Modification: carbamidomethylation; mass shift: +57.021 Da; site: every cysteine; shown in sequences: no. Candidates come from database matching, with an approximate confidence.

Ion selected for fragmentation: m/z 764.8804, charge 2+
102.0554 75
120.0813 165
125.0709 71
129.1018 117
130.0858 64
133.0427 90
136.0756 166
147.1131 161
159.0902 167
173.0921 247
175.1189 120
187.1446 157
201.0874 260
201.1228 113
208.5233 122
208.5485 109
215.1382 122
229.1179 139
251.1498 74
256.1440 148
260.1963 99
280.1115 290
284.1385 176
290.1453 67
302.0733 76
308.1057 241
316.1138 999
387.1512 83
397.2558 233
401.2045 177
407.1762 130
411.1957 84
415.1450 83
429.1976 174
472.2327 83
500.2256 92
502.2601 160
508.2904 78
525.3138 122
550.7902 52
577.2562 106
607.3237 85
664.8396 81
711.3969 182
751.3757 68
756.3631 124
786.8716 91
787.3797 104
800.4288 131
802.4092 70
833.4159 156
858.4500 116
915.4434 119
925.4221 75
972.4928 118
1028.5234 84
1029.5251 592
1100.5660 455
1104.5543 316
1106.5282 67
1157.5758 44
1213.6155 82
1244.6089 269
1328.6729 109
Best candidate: AEDLAGNFWQHLK
Probability: 99%
Modified residues: none; Elemental formula: C70H101N19O20; Matched intensity: 56%; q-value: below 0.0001; Neutral mass: 1527.746 Da; Stretches of unproven order: A1-E2
Labelled peaks:
102.0554 75 immonium E
120.0813 165 immonium F
125.0709 71 ?
129.1018 117 y1-H2O
130.0858 64 y1-NH3
133.0427 90 ?
136.0756 166 ?
147.1131 161 y1
159.0902 167 immonium W
173.0921 247 a2
175.1189 120 ?
187.1446 157 ?
201.0874 260 b2
201.1228 113 internal DL-CO
208.5233 122 ?
208.5485 109 ?
215.1382 122 ?
229.1179 139 internal DL
251.1498 74 internal HL
256.1440 148 ?
260.1963 99 y2
280.1115 290 ?
284.1385 176 ?
290.1453 67 ?
302.0733 76 ?
308.1057 241 ?
316.1138 999 b3
387.1512 83 ?
397.2558 233 y3
401.2045 177 a4
407.1762 130 ?
411.1957 84 ?
415.1450 83 ?
429.1976 174 b4
472.2327 83 ?
500.2256 92 b5
502.2601 160 ?
508.2904 78 y4-NH3
525.3138 122 y4
550.7902 52 y9++
577.2562 106 ?
607.3237 85 y10++
664.8396 81 y11++
711.3969 182 y5
751.3757 68 ?
756.3631 124 p-NH3++
786.8716 91 ?
787.3797 104 ?
800.4288 131 ?
802.4092 70 ?
833.4159 156 ?
858.4500 116 y6
915.4434 119 ?
925.4221 75 ?
972.4928 118 y7
1028.5234 84 ?
1029.5251 592 y8
1100.5660 455 y9
1104.5543 316 ?
1106.5282 67 ?
1157.5758 44 ?
1213.6155 82 ?
1244.6089 269 ?
1328.6729 109 y11

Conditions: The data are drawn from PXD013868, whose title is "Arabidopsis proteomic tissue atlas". Origin (species): Arabidopsis thaliana. Sample conditions: strain: Columbia-0; genotype: wild type. Proteins were proteolysed with trypsin. Instrument: Q Exactive HF; fragmentation: HCD.